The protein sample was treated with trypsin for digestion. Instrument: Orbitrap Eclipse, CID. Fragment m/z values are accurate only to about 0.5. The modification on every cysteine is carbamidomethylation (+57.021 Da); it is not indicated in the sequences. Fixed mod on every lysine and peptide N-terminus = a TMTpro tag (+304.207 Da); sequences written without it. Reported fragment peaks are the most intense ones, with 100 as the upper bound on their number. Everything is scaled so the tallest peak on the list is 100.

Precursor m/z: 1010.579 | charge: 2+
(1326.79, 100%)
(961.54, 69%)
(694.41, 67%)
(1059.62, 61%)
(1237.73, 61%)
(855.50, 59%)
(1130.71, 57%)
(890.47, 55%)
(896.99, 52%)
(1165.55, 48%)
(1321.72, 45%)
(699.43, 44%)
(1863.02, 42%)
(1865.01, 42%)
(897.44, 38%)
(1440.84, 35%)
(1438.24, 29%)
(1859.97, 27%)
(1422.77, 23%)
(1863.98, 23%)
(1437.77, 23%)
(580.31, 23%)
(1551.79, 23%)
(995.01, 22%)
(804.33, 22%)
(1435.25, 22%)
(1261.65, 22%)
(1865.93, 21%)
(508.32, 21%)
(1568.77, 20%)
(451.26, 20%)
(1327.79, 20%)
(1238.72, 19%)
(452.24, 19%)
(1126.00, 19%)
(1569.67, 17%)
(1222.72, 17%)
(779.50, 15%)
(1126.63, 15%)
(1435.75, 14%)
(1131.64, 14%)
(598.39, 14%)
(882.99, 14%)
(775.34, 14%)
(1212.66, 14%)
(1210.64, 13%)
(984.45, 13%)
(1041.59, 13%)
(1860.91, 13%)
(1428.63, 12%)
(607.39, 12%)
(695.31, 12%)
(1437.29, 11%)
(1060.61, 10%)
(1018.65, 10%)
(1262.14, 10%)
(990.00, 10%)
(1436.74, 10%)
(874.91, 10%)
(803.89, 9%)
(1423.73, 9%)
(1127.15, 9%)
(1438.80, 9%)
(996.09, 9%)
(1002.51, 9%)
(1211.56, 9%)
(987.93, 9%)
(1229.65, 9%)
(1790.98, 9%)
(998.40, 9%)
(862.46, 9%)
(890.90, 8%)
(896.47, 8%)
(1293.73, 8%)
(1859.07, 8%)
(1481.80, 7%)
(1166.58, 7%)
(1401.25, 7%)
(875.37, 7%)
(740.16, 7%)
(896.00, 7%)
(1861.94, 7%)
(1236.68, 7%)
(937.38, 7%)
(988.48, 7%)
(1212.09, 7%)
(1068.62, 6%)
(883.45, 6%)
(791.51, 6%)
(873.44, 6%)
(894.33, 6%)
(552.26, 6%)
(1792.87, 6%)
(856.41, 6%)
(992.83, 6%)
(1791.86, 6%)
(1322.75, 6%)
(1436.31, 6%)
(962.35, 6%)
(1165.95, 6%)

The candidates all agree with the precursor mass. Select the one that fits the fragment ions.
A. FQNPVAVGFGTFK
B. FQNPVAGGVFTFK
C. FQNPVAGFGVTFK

C

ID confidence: very strong, 99%
Annotation:
451.26  y1
598.39  y2
699.43  y3
855.50  y5
1002.51  y6
1059.62  y7
1130.71  y8
1229.65  y9
1326.79  y10
1440.84  y11
1568.77  y12
452.24  b1
580.31  b2
694.41  b3
791.51  b4
890.47  b5
961.54  b6
1018.65  b7
1165.55  b8
1222.72  b9
1321.72  b10
1422.77  b11
1041.59  y7-H2O
1212.66  y9-NH3
873.44  b5-NH3
1551.79  b12-H2O
552.26  a2
862.46  a5
1293.73  a10
695.31  b3 M+1
856.41  y5 M+1
962.35  b6 M+1
1060.61  y7 M+1
1131.64  y8 M+1
1322.75  b10 M+1
1327.79  y10 M+1
1423.73  b11 M+1
1569.67  y12 M+1